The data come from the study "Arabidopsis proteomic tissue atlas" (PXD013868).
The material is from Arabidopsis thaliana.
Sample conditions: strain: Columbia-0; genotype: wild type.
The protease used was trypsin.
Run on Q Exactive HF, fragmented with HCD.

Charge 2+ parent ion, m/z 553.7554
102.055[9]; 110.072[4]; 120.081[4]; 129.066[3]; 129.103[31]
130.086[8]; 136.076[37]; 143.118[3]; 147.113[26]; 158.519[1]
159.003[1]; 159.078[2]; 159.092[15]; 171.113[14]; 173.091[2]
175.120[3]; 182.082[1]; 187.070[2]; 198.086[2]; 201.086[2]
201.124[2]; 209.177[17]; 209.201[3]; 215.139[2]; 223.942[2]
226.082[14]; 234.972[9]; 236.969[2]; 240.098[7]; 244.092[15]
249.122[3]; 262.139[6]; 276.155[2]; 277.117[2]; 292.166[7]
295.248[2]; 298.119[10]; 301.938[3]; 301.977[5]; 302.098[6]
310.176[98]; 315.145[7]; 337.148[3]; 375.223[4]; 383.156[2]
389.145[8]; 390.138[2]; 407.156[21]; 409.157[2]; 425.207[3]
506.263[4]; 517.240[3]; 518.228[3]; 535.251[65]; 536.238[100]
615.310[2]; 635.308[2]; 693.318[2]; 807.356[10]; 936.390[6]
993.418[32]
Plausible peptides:
1) IGEGDEMIDK - near certain, 99%
Modified residues: none
Chemical formula: C45H75N11O19S
Explained intensity: 23%
Backbone bonds with an ion: 8 of 9
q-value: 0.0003
Precursor neutral mass: 1105.496 Da
Stretches of unproven order: G4-D5
Interpreted peaks:
102.055[9] <immonium E>; 110.072[4] <none>; 120.081[4] <none>; 129.066[3] <none>; 129.103[31] <y1-H2O+>
130.086[8] <y1-NH3+>; 136.076[37] <none>; 143.118[3] <a2+>; 147.113[26] <y1+>; 158.519[1] <none>
159.003[1] <none>; 159.078[2] <none>; 159.092[15] <none>; 171.113[14] <b2+>; 173.091[2] <none>
175.120[3] <none>; 182.082[1] <none>; 187.070[2] <none>; 198.086[2] <none>; 201.086[2] <none>
201.124[2] <none>; 209.177[17] <none>; 209.201[3] <none>; 215.139[2] <none>; 223.942[2] <none>
226.082[14] <none>; 234.972[9] <none>; 236.969[2] <none>; 240.098[7] <none>; 244.092[15] <none>
249.122[3] <none>; 262.139[6] <y2+>; 276.155[2] <none>; 277.117[2] <none>; 292.166[7] <none>
295.248[2] <none>; 298.119[10] <none>; 301.938[3] <none>; 301.977[5] <none>; 302.098[6] <none>
310.176[98] <none>; 315.145[7] <none>; 337.148[3] <none>; 375.223[4] <y3+>; 383.156[2] <none>
389.145[8] <none>; 390.138[2] <none>; 407.156[21] <none>; 409.157[2] <none>; 425.207[3] <none>
506.263[4] <y4+>; 517.240[3] <none>; 518.228[3] <none>; 535.251[65] <none>; 536.238[100] <none>
615.310[2] <none>; 635.308[2] <y5+>; 693.318[2] <none>; 807.356[10] <y7+>; 936.390[6] <y8+>
993.418[32] <y9+>